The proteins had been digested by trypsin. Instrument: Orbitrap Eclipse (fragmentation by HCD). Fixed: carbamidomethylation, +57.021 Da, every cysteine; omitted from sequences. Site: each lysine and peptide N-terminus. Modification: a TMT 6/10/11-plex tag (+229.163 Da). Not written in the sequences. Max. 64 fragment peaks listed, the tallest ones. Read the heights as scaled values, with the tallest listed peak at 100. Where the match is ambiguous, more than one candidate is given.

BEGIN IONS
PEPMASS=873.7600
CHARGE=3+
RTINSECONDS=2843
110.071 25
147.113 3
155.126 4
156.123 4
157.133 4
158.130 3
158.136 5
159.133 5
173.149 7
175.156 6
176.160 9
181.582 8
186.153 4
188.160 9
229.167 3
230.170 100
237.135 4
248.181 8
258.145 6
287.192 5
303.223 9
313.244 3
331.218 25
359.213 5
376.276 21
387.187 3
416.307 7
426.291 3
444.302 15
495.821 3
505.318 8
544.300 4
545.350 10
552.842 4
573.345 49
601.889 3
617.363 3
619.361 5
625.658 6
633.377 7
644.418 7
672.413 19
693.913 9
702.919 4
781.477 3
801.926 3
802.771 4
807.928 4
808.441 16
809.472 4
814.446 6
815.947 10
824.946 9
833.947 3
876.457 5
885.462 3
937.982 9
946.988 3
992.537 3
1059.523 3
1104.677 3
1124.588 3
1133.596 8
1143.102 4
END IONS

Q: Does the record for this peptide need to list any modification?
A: Yes, the peptide is modified: phosphorylation on S6 and phosphorylation on S8.

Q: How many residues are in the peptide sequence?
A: Length: 15 residues.

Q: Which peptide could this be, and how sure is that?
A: TIEVHS(+79.97)NS(+79.97)EENKQEK
Confidence: confident
Next best: none found

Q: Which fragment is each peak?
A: Imm-H (110.07) | whole tag (230.17) | a1 (303.22) | b1 (331.22) | y1 (376.28) | a2 (416.31) | b2-H2O (426.29) | b2 (444.30) | y4++ (495.82) | y2 (505.32) | a3 (545.35) | y5++ (552.84) | b3 (573.35) | y6++ (617.36) | y3 (633.38) | a4 (644.42) | b4 (672.41) | a5 (781.48) | b5 (809.47) | b7-H3PO4 (992.54) | y5 (1104.68)

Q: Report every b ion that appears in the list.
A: b1, b2, b3, b4 and b5.

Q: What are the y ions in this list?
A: y1, y2, y3, y4, y5 and y6.